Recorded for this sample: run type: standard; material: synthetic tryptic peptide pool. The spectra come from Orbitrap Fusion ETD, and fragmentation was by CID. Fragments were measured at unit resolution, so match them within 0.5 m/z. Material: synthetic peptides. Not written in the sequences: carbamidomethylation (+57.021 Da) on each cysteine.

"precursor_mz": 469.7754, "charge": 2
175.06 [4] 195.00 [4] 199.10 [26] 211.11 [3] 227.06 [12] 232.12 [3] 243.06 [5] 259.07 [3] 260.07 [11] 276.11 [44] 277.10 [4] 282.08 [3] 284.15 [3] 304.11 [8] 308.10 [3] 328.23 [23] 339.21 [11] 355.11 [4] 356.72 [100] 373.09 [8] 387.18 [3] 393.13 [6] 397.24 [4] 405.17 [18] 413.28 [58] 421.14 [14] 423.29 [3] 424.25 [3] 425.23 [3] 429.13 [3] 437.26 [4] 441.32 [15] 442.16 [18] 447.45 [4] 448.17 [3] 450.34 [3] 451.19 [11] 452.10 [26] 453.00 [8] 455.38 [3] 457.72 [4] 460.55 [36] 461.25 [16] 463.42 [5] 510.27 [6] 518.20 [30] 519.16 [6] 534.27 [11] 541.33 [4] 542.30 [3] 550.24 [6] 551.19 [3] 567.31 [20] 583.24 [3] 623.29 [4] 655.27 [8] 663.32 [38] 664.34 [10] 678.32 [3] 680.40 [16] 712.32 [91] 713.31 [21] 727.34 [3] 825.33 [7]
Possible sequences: {"ILGHLETR": 0.99}
Modified residues: none | Calculated monoisotopic mass: 937.5345 Da | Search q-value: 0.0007 | Residues whose order the peaks leave open: none
Peaks accounted for: y(1) = 175.06; a(2) = 199.10; b(2) = 227.06; y(2)-17 = 259.07; y(4)(2+) = 260.07; y(2) = 276.11; b(3) = 284.15; y(5)(2+) = 328.23; y(6)(2+) = 356.72; y(3)-18 = 387.18; y(3) = 405.17; y(7)(2+) = 413.28; b(4) = 421.14; precursor-18(2+) = 460.55; y(4) = 518.20; y(4) iso1 = 519.16; b(5) = 534.27; y(5) = 655.27; b(6) = 663.32; b(6) iso1 = 664.34; y(6) = 712.32; y(6) iso1 = 713.31; y(7) = 825.33